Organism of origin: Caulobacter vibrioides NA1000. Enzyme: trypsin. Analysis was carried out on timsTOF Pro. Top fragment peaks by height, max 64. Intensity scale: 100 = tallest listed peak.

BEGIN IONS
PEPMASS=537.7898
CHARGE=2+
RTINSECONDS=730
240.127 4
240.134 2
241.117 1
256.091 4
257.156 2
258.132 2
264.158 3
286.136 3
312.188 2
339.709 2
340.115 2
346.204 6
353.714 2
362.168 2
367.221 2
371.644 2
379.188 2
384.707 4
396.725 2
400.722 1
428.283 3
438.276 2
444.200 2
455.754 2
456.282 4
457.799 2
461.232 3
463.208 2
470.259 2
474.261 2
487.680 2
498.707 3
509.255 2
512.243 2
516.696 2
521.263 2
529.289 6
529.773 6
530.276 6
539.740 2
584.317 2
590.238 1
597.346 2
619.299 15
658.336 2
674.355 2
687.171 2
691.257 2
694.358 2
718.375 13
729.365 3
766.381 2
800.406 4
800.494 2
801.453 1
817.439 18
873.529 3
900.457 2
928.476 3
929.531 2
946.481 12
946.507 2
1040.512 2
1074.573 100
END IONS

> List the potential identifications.
KEVVASDAQK
How sure: 0.99
Alternative assignments: none found

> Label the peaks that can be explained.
[(240.134, "b2-H2O"), (241.117, "b2-NH3"), (264.158, "b5++"), (346.204, "y3"), (428.283, "a4"), (438.276, "b4-H2O"), (444.200, "y4-NH3"), (456.282, "b4"), (461.232, "y4"), (529.289, "p-NH3++"), (619.299, "y6"), (718.375, "y7"), (729.365, "b7"), (800.406, "b8"), (817.439, "y8"), (928.476, "b9"), (946.481, "y9"), (1074.573, "p")]

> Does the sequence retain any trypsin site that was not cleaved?
Number missed: 1, directly after K1.